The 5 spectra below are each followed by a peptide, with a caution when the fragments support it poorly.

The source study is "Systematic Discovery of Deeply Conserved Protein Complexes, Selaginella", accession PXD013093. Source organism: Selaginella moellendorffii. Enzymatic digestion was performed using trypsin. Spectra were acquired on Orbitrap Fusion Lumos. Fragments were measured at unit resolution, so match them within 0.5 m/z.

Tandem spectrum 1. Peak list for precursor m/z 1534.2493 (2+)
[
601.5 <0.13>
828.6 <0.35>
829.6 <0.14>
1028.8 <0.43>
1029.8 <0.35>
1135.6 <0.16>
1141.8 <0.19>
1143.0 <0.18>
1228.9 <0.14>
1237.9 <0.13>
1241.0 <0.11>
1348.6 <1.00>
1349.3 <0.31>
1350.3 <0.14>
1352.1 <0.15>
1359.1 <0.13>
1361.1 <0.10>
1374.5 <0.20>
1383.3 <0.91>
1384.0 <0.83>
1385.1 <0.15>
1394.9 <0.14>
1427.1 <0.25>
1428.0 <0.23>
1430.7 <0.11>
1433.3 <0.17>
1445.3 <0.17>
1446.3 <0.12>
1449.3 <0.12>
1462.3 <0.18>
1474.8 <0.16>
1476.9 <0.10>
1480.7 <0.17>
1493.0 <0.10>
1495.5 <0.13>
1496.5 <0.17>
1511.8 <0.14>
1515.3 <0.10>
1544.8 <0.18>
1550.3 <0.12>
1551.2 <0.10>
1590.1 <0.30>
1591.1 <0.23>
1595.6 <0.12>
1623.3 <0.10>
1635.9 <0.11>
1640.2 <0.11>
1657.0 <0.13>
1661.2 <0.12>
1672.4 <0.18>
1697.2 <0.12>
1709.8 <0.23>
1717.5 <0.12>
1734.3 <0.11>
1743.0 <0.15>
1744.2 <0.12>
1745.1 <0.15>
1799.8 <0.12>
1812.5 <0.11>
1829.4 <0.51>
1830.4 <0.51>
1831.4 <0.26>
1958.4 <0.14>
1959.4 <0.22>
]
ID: DSVPMSFGGTEEPAAYGEVISIGGLGPSVNK selected as M+2
How sure: 0.55
Other contenders: something unlisted [0.45]
Peak assignments:
[
601.5 <0.13> (y6)
828.6 <0.35> (y9)
829.6 <0.14> (y9 isotope)
1028.8 <0.43> (y11)
1029.8 <0.35> (y11 isotope)
1135.6 <0.16> (unassigned)
1141.8 <0.19> (y12)
1143.0 <0.18> (y12 isotope)
1228.9 <0.14> (unassigned)
1237.9 <0.13> (unassigned)
1241.0 <0.11> (y13)
1348.6 <1.00> (unassigned)
1349.3 <0.31> (unassigned)
1350.3 <0.14> (unassigned)
1352.1 <0.15> (unassigned)
1359.1 <0.13> (unassigned)
1361.1 <0.10> (unassigned)
1374.5 <0.20> (unassigned)
1383.3 <0.91> (unassigned)
1384.0 <0.83> (unassigned)
1385.1 <0.15> (unassigned)
1394.9 <0.14> (unassigned)
1427.1 <0.25> (y15)
1428.0 <0.23> (y15 isotope)
1430.7 <0.11> (unassigned)
1433.3 <0.17> (unassigned)
1445.3 <0.17> (unassigned)
1446.3 <0.12> (unassigned)
1449.3 <0.12> (unassigned)
1462.3 <0.18> (unassigned)
1474.8 <0.16> (unassigned)
1476.9 <0.10> (b15)
1480.7 <0.17> (unassigned)
1493.0 <0.10> (unassigned)
1495.5 <0.13> (unassigned)
1496.5 <0.17> (unassigned)
1511.8 <0.14> (unassigned)
1515.3 <0.10> (unassigned)
1544.8 <0.18> (unassigned)
1550.3 <0.12> (unassigned)
1551.2 <0.10> (unassigned)
1590.1 <0.30> (y16)
1591.1 <0.23> (y16 isotope)
1595.6 <0.12> (unassigned)
1623.3 <0.10> (unassigned)
1635.9 <0.11> (unassigned)
1640.2 <0.11> (unassigned)
1657.0 <0.13> (unassigned)
1661.2 <0.12> (y17)
1672.4 <0.18> (unassigned)
1697.2 <0.12> (unassigned)
1709.8 <0.23> (unassigned)
1717.5 <0.12> (unassigned)
1734.3 <0.11> (unassigned)
1743.0 <0.15> (unassigned)
1744.2 <0.12> (unassigned)
1745.1 <0.15> (unassigned)
1799.8 <0.12> (unassigned)
1812.5 <0.11> (unassigned)
1829.4 <0.51> (y19)
1830.4 <0.51> (y19 isotope)
1831.4 <0.26> (unassigned)
1958.4 <0.14> (unassigned)
1959.4 <0.22> (unassigned)
]

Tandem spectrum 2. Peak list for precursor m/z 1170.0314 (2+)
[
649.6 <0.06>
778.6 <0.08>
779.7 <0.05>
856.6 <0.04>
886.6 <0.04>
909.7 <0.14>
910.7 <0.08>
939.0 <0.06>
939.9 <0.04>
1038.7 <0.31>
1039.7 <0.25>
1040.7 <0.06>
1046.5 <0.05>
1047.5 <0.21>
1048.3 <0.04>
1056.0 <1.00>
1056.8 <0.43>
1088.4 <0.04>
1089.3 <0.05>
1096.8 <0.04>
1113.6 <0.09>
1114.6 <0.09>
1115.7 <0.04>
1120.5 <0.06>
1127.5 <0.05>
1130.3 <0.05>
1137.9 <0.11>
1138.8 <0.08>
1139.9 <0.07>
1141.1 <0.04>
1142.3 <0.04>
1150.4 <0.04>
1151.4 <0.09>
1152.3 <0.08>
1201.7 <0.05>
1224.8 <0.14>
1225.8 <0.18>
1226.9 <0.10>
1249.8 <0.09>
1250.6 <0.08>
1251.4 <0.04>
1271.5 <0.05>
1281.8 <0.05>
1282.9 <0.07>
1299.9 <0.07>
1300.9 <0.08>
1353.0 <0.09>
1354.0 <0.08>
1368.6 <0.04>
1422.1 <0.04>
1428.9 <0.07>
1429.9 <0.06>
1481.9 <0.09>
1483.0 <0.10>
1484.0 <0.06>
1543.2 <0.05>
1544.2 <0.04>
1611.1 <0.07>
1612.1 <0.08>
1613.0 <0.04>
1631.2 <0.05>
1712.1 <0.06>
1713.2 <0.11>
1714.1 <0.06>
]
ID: LNPDWTEEQSVEMENAAFAR selected as M+2
How sure: 0.95
Peak assignments:
[
649.6 <0.06> (y6)
778.6 <0.08> (y7)
779.7 <0.05> (y7 isotope)
856.6 <0.04> (b7)
886.6 <0.04> (unassigned)
909.7 <0.14> (y8)
910.7 <0.08> (y8 isotope)
939.0 <0.06> (unassigned)
939.9 <0.04> (unassigned)
1038.7 <0.31> (y9)
1039.7 <0.25> (y9 isotope)
1040.7 <0.06> (unassigned)
1046.5 <0.05> (unassigned)
1047.5 <0.21> (unassigned)
1048.3 <0.04> (unassigned)
1056.0 <1.00> (unassigned)
1056.8 <0.43> (unassigned)
1088.4 <0.04> (unassigned)
1089.3 <0.05> (unassigned)
1096.8 <0.04> (b9-NH3)
1113.6 <0.09> (b9)
1114.6 <0.09> (unassigned)
1115.7 <0.04> (unassigned)
1120.5 <0.06> (unassigned)
1127.5 <0.05> (unassigned)
1130.3 <0.05> (unassigned)
1137.9 <0.11> (y10)
1138.8 <0.08> (y10 isotope)
1139.9 <0.07> (unassigned)
1141.1 <0.04> (unassigned)
1142.3 <0.04> (unassigned)
1150.4 <0.04> (unassigned)
1151.4 <0.09> (unassigned)
1152.3 <0.08> (unassigned)
1201.7 <0.05> (unassigned)
1224.8 <0.14> (y11)
1225.8 <0.18> (unassigned)
1226.9 <0.10> (unassigned)
1249.8 <0.09> (unassigned)
1250.6 <0.08> (unassigned)
1251.4 <0.04> (unassigned)
1271.5 <0.05> (unassigned)
1281.8 <0.05> (b11-H2O)
1282.9 <0.07> (b11-NH3)
1299.9 <0.07> (b11)
1300.9 <0.08> (unassigned)
1353.0 <0.09> (y12)
1354.0 <0.08> (y12 isotope)
1368.6 <0.04> (unassigned)
1422.1 <0.04> (unassigned)
1428.9 <0.07> (b12)
1429.9 <0.06> (b12 isotope)
1481.9 <0.09> (y13)
1483.0 <0.10> (y13 isotope)
1484.0 <0.06> (unassigned)
1543.2 <0.05> (unassigned)
1544.2 <0.04> (unassigned)
1611.1 <0.07> (y14)
1612.1 <0.08> (y14 isotope)
1613.0 <0.04> (unassigned)
1631.2 <0.05> (unassigned)
1712.1 <0.06> (y15)
1713.2 <0.11> (unassigned)
1714.1 <0.06> (unassigned)
]

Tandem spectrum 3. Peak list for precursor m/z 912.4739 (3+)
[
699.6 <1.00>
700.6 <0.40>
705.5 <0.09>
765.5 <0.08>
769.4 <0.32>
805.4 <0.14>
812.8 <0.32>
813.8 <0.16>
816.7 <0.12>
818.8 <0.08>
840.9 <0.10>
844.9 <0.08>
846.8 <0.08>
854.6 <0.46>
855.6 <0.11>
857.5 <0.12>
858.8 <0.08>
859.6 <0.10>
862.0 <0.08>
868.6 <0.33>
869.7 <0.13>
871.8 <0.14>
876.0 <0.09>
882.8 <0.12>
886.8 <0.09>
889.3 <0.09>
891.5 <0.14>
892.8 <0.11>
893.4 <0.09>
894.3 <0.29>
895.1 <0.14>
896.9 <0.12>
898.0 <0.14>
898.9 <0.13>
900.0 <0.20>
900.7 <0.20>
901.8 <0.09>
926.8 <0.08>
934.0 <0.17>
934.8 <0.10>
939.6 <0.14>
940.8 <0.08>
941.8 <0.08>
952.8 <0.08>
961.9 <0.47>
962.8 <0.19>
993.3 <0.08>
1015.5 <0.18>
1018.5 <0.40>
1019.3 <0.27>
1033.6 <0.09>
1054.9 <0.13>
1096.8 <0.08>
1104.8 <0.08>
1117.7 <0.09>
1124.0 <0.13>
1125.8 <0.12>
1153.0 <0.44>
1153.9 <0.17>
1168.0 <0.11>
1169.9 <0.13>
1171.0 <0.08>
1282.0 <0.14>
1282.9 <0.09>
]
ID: IEEMAMYAGEGVGLIDEILPAASVVR selected as M+2
How sure: 0.75
Other contenders: something unlisted [0.25]
Peak assignments:
[
699.6 <1.00> (y7)
700.6 <0.40> (y7 isotope)
705.5 <0.09> (b6)
765.5 <0.08> (unassigned)
769.4 <0.32> (unassigned)
805.4 <0.14> (y16++)
812.8 <0.32> (y8)
813.8 <0.16> (y8 isotope)
816.7 <0.12> (unassigned)
818.8 <0.08> (unassigned)
840.9 <0.10> (b16++)
844.9 <0.08> (unassigned)
846.8 <0.08> (unassigned)
854.6 <0.46> (unassigned)
855.6 <0.11> (unassigned)
857.5 <0.12> (unassigned)
858.8 <0.08> (unassigned)
859.6 <0.10> (unassigned)
862.0 <0.08> (unassigned)
868.6 <0.33> (b7)
869.7 <0.13> (unassigned)
871.8 <0.14> (unassigned)
876.0 <0.09> (unassigned)
882.8 <0.12> (unassigned)
886.8 <0.09> (unassigned)
889.3 <0.09> (unassigned)
891.5 <0.14> (unassigned)
892.8 <0.11> (unassigned)
893.4 <0.09> (unassigned)
894.3 <0.29> (unassigned)
895.1 <0.14> (unassigned)
896.9 <0.12> (unassigned)
898.0 <0.14> (unassigned)
898.9 <0.13> (unassigned)
900.0 <0.20> (unassigned)
900.7 <0.20> (unassigned)
901.8 <0.09> (unassigned)
926.8 <0.08> (unassigned)
934.0 <0.17> (y19++)
934.8 <0.10> (unassigned)
939.6 <0.14> (b8)
940.8 <0.08> (b8 isotope)
941.8 <0.08> (unassigned)
952.8 <0.08> (b18-H2O++)
961.9 <0.47> (b18++)
962.8 <0.19> (unassigned)
993.3 <0.08> (unassigned)
1015.5 <0.18> (y20++)
1018.5 <0.40> (b19++)
1019.3 <0.27> (unassigned)
1033.6 <0.09> (unassigned)
1054.9 <0.13> (y10)
1096.8 <0.08> (unassigned)
1104.8 <0.08> (unassigned)
1117.7 <0.09> (unassigned)
1124.0 <0.13> (unassigned)
1125.8 <0.12> (b10)
1153.0 <0.44> (unassigned)
1153.9 <0.17> (unassigned)
1168.0 <0.11> (unassigned)
1169.9 <0.13> (y11)
1171.0 <0.08> (y11 isotope)
1282.0 <0.14> (unassigned)
1282.9 <0.09> (unassigned)
]

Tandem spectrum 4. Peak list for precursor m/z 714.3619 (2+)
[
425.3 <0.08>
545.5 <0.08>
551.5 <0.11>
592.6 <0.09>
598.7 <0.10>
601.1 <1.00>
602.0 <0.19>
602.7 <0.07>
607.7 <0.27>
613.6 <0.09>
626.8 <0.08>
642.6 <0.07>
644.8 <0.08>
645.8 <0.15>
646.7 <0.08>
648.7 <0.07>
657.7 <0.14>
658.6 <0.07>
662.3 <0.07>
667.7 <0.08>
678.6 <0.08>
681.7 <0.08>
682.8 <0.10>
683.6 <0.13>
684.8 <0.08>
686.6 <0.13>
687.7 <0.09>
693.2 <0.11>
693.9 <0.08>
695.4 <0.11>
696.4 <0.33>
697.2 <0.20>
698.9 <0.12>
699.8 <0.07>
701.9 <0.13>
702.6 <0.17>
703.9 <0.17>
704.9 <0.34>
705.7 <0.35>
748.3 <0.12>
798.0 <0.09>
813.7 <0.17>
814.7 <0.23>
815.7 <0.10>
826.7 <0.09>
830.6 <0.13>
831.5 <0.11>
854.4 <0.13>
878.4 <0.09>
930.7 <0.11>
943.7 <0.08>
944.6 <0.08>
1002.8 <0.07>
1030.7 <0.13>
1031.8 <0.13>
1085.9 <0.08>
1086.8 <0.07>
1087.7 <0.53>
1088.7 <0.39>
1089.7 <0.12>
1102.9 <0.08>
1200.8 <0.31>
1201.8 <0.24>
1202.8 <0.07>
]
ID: ILIGSIM[Oxidation]EEYDK selected as M+1
How sure: 0.99
Peak assignments:
[
425.3 <0.08> (y3)
545.5 <0.08> (unassigned)
551.5 <0.11> (unassigned)
592.6 <0.09> (unassigned)
598.7 <0.10> (unassigned)
601.1 <1.00> (y10++)
602.0 <0.19> (unassigned)
602.7 <0.07> (unassigned)
607.7 <0.27> (unassigned)
613.6 <0.09> (unassigned)
626.8 <0.08> (unassigned)
642.6 <0.07> (unassigned)
644.8 <0.08> (unassigned)
645.8 <0.15> (unassigned)
646.7 <0.08> (unassigned)
648.7 <0.07> (y11-H2O++)
657.7 <0.14> (y11++)
658.6 <0.07> (unassigned)
662.3 <0.07> (unassigned)
667.7 <0.08> (unassigned)
678.6 <0.08> (unassigned)
681.7 <0.08> (unassigned)
682.8 <0.10> (unassigned)
683.6 <0.13> (y5)
684.8 <0.08> (unassigned)
686.6 <0.13> (unassigned)
687.7 <0.09> (unassigned)
693.2 <0.11> (unassigned)
693.9 <0.08> (unassigned)
695.4 <0.11> (unassigned)
696.4 <0.33> (unassigned)
697.2 <0.20> (unassigned)
698.9 <0.12> (unassigned)
699.8 <0.07> (unassigned)
701.9 <0.13> (unassigned)
702.6 <0.17> (unassigned)
703.9 <0.17> (unassigned)
704.9 <0.34> (precursor-H2O++)
705.7 <0.35> (unassigned)
748.3 <0.12> (unassigned)
798.0 <0.09> (unassigned)
813.7 <0.17> (unassigned)
814.7 <0.23> (unassigned)
815.7 <0.10> (unassigned)
826.7 <0.09> (unassigned)
830.6 <0.13> (y6)
831.5 <0.11> (unassigned)
854.4 <0.13> (unassigned)
878.4 <0.09> (unassigned)
930.7 <0.11> (unassigned)
943.7 <0.08> (y7)
944.6 <0.08> (unassigned)
1002.8 <0.07> (b9)
1030.7 <0.13> (y8)
1031.8 <0.13> (unassigned)
1085.9 <0.08> (unassigned)
1086.8 <0.07> (unassigned)
1087.7 <0.53> (y9)
1088.7 <0.39> (y9 isotope)
1089.7 <0.12> (unassigned)
1102.9 <0.08> (unassigned)
1200.8 <0.31> (y10)
1201.8 <0.24> (y10 isotope)
1202.8 <0.07> (unassigned)
]

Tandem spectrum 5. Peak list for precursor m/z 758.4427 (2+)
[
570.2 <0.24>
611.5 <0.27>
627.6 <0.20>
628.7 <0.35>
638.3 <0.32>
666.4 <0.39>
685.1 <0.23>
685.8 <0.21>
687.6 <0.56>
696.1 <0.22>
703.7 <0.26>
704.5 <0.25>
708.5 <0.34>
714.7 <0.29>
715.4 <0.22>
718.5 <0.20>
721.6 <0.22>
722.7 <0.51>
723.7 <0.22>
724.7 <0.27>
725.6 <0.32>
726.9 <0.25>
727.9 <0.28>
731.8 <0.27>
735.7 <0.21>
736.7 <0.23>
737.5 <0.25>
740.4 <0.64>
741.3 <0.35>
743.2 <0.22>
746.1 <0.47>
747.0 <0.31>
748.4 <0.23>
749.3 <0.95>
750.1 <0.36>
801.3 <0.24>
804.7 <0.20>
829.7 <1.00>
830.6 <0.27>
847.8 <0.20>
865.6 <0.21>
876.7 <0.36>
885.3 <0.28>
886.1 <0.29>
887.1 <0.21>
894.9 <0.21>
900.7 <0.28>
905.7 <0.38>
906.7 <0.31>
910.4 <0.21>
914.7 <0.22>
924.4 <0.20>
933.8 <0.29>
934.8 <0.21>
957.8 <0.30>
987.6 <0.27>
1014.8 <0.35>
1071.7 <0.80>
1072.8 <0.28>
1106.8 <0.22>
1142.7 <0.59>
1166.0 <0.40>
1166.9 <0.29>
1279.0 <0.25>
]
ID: VHIFLTYINPAVK selected as M+1
How sure: 0.65
Other contenders: something unlisted [0.35]
Peak assignments:
[
570.2 <0.24> (unassigned)
611.5 <0.27> (unassigned)
627.6 <0.20> (unassigned)
628.7 <0.35> (unassigned)
638.3 <0.32> (unassigned)
666.4 <0.39> (unassigned)
685.1 <0.23> (unassigned)
685.8 <0.21> (unassigned)
687.6 <0.56> (unassigned)
696.1 <0.22> (unassigned)
703.7 <0.26> (unassigned)
704.5 <0.25> (unassigned)
708.5 <0.34> (y12++)
714.7 <0.29> (unassigned)
715.4 <0.22> (unassigned)
718.5 <0.20> (unassigned)
721.6 <0.22> (unassigned)
722.7 <0.51> (unassigned)
723.7 <0.22> (unassigned)
724.7 <0.27> (unassigned)
725.6 <0.32> (unassigned)
726.9 <0.25> (unassigned)
727.9 <0.28> (unassigned)
731.8 <0.27> (unassigned)
735.7 <0.21> (unassigned)
736.7 <0.23> (unassigned)
737.5 <0.25> (unassigned)
740.4 <0.64> (unassigned)
741.3 <0.35> (unassigned)
743.2 <0.22> (unassigned)
746.1 <0.47> (unassigned)
747.0 <0.31> (unassigned)
748.4 <0.23> (unassigned)
749.3 <0.95> (precursor-H2O++)
750.1 <0.36> (unassigned)
801.3 <0.24> (unassigned)
804.7 <0.20> (unassigned)
829.7 <1.00> (unassigned)
830.6 <0.27> (unassigned)
847.8 <0.20> (unassigned)
865.6 <0.21> (unassigned)
876.7 <0.36> (unassigned)
885.3 <0.28> (unassigned)
886.1 <0.29> (unassigned)
887.1 <0.21> (unassigned)
894.9 <0.21> (unassigned)
900.7 <0.28> (unassigned)
905.7 <0.38> (y8)
906.7 <0.31> (unassigned)
910.4 <0.21> (unassigned)
914.7 <0.22> (unassigned)
924.4 <0.20> (unassigned)
933.8 <0.29> (unassigned)
934.8 <0.21> (unassigned)
957.8 <0.30> (unassigned)
987.6 <0.27> (b8)
1014.8 <0.35> (unassigned)
1071.7 <0.80> (unassigned)
1072.8 <0.28> (unassigned)
1106.8 <0.22> (unassigned)
1142.7 <0.59> (unassigned)
1166.0 <0.40> (unassigned)
1166.9 <0.29> (unassigned)
1279.0 <0.25> (unassigned)
]